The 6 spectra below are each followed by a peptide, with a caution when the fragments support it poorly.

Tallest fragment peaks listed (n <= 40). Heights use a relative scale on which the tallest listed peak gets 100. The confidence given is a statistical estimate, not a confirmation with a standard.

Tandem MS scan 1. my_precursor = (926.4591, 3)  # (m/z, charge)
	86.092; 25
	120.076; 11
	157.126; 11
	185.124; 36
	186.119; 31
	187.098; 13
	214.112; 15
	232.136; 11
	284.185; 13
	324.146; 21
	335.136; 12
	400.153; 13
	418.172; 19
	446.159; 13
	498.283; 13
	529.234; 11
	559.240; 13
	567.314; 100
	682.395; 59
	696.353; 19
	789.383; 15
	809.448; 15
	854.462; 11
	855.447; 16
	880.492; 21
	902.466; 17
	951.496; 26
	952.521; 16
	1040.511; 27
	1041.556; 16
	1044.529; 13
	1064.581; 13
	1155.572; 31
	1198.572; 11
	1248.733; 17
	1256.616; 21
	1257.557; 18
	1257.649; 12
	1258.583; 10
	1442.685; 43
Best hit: ALVVDVQNGYLYWTDWGDHSLIGR, 0.90
Precursor mass error: -2.0 ppm
Explained intensity: 29%
Backbone bonds with an ion: 8 of 23
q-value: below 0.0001
Measured neutral mass: 2776.355 Da
Stretches of unproven order: A1-D5, V6-Y12, G17-D18, H19-I22, G23-R24
Ion assignments: 232.14 -> y2, 335.14 -> internal-NGY, 498.28 -> b5, 682.40 -> y6, 854.46 -> y8, 1040.51 -> y9, 1041.56 -> b10-18, 1155.57 -> y10, 1256.62 -> y11, 1442.69 -> y12

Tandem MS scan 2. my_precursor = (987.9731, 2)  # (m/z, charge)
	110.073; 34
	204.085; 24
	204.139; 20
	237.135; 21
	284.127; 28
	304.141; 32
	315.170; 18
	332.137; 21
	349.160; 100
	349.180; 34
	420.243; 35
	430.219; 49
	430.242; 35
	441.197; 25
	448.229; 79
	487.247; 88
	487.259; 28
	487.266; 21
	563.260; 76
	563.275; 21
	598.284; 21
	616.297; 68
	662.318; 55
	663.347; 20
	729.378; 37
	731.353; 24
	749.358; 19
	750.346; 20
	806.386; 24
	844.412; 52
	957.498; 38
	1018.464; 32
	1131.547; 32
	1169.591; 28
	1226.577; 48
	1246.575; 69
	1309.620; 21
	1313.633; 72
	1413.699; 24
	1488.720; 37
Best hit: KEGTSVLEHTSDGFPENK, 0.60
Measured neutral mass: 1973.932 Da
Ion assignments: 110.07 -> immonium H, 315.17 -> b3, 487.25 -> y4, 616.30 -> y5-18, 662.32 -> b13-18(2+), 1169.59 -> b11, 1488.72 -> b14

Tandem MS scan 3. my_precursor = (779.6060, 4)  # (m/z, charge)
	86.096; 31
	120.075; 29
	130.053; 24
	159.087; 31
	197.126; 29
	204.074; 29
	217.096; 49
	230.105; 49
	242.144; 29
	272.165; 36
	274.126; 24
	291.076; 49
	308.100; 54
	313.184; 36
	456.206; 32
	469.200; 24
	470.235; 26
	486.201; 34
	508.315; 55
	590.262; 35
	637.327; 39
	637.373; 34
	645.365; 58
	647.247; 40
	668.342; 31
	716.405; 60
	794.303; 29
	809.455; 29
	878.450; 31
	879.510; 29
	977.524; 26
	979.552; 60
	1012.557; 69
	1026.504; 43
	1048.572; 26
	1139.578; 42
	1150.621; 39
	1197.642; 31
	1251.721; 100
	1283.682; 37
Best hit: TQC(+57.02)AADFPWELDPDWSPSPAQASGAAALR, 0.60
Measured neutral mass: 3114.395 Da
Ion assignments: 86.10 -> immonium L/I, 486.20 -> internal-PDWS, 645.37 -> y7, 647.25 -> b6, 716.41 -> y8, 794.30 -> b7, 1012.56 -> y11, 1283.68 -> y14

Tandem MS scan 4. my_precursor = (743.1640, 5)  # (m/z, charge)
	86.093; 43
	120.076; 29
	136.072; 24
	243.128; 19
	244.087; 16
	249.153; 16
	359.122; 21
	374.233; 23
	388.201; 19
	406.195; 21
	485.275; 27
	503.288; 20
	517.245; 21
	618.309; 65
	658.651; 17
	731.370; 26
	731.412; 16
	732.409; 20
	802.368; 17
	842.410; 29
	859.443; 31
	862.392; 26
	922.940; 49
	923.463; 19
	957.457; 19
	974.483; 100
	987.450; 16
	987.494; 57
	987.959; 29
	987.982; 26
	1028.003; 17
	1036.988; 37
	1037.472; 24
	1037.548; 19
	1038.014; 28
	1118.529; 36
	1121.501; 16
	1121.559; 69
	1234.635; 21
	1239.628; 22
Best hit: IHHELNQFC(+57.02)SVHTLQEVYIELFDQIDENLK, 0.90
Precursor mass error: -5.5 ppm
Explained intensity: 61%
Backbone bonds with an ion: 14 of 29
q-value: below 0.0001
Measured neutral mass: 3710.784 Da
Stretches of unproven order: I1-H3, L5-T13, L14-Q15, I19-E20, Q24-I25, N28-K30
Ion assignments: 136.07 -> immonium Y, 374.23 -> y3, 388.20 -> b3, 406.20 -> internal-YIE, 485.28 -> y4-18, 503.29 -> y4, 517.25 -> b4, 618.31 -> y5, 658.65 -> b16(3+), 802.37 -> b13(2+), 842.41 -> y7-17, 859.44 -> y7, 922.94 -> b15(2+), 957.46 -> y8-17, 974.48 -> y8, 987.45 -> b16(2+), 987.96 -> b16(2+) M+1, 1028.00 -> b17-18(2+), 1036.99 -> b17(2+), 1118.53 -> b18(2+), 1121.56 -> y9, 1234.64 -> y10

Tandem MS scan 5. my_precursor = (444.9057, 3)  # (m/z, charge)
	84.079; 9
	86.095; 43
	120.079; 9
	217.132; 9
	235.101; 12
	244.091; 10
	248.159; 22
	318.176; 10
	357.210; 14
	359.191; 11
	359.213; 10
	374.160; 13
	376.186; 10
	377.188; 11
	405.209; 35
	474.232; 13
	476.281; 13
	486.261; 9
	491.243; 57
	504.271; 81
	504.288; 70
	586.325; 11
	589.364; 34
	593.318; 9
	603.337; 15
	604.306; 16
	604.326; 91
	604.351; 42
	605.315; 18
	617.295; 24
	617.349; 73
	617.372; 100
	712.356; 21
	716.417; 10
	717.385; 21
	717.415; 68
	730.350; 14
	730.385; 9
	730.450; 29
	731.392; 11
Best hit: VGSPFELVVSGNK, 0.90
Precursor mass error: -9.9 ppm
Explained intensity: 26%
Backbone bonds with an ion: 5 of 12
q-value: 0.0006
Measured neutral mass: 1331.695 Da
Stretches of unproven order: V1-E6, G11-K13
Ion assignments: 86.10 -> immonium L/I, 120.08 -> immonium F, 318.18 -> y3, 405.21 -> y4, 486.26 -> y5-18, 504.27 -> y5, 586.33 -> y6-17, 603.34 -> y6, 617.30 -> b6, 712.36 -> b7-18, 716.42 -> y7, 730.39 -> b7

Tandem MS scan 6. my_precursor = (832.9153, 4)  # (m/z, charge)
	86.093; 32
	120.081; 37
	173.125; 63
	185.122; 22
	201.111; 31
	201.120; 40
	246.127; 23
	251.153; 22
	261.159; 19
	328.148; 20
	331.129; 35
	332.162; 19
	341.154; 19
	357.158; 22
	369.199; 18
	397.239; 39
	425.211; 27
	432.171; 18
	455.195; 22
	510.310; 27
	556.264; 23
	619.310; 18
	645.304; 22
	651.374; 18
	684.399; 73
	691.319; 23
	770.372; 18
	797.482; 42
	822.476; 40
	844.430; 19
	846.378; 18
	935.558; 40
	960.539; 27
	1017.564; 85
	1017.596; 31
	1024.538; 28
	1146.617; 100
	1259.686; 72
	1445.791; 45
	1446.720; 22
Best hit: SIIFASWSAGDFGSVGATEWLEGYLSSLHLK, 0.90
Precursor mass error: -3.9 ppm
Explained intensity: 51%
Backbone bonds with an ion: 9 of 30
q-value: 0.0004
Measured neutral mass: 3327.632 Da
Stretches of unproven order: S1-I2, I3-G10, D11-E19, S26-K31
Ion assignments: 86.09 -> immonium L/I, 120.08 -> immonium F, 173.13 -> a2, 201.12 -> b2, 261.16 -> internal-IF, 425.21 -> internal-SSLH, 684.40 -> y6, 770.37 -> y21(3+), 797.48 -> y7, 960.54 -> y8, 1017.56 -> y9, 1146.62 -> y10, 1259.69 -> y11, 1445.79 -> y12

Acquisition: The sample is from Homo sapiens. Deep one-shot shotgun proteome profiling of an adult human dermal fibroblast cell line using a two-meter monolithic silica C18 capillary column without prefractionation. Triplicate measurements were merged to build a customised protein database for a project on iPS cells. Protease: trypsin. Spectra were acquired on TripleTOF 5600.